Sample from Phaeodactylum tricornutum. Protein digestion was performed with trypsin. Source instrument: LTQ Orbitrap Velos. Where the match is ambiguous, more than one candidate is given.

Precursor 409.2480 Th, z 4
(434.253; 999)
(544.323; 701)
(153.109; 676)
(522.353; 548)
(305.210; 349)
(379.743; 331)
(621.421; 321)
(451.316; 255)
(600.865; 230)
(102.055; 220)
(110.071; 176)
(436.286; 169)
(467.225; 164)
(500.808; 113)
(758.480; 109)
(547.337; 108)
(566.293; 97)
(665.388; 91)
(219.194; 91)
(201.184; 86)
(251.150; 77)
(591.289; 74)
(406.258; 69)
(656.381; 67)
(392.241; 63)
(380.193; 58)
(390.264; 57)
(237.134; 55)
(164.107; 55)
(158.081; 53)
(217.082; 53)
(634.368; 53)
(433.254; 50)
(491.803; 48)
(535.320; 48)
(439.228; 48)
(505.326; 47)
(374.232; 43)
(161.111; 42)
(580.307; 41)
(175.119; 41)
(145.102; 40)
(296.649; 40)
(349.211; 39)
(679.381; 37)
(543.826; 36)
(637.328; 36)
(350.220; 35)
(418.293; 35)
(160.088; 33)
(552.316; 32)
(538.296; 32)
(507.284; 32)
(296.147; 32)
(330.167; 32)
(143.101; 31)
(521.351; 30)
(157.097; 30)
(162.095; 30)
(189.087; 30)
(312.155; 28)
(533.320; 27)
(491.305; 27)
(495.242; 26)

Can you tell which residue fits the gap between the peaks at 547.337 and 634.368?
A difference of 87.031 is observed; it matches serine (S), residue mass 87.032.

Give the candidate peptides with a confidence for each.
[+304.2054]-ELSELHVAK[+304.2054] (very high)

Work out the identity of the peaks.
451.316 → y1
522.353 → y2
621.421 → y3
758.480 → y4
379.743 → y4^2
436.286 → y5^2
500.808 → y6^2
544.323 → y7^2
600.865 → y8^2
434.253 → b1
547.337 → b2
634.368 → b3
507.284 → b6^2
505.326 → y2-NH3
491.803 → y6-H2O^2
535.320 → y7-H2O^2
406.258 → a1
189.087 → int SE-CO
217.082 → int SE
237.134 → int HV
251.150 → int LH
312.155 → int LSE-H2O
330.167 → int LSE
350.220 → int LHV
380.193 → int ELH
467.225 → int SELH
102.055 → imm. E
110.071 → imm. H
305.210 → tag ion

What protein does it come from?
60S ribosomal protein L35 (PTTT1_LOCUS55209, A0A8J9SYQ6), residues 25 to 33.

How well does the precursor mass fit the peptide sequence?
From the calculated m/z, 409.2488, an error of -1.9 ppm follows.

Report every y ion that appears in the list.
y1, y2, y3, y4, y5, y6, y7 and y8.

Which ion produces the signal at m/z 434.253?
The peak at m/z 434.253 belongs to b1, i.e. the first residue (E), charge 1+.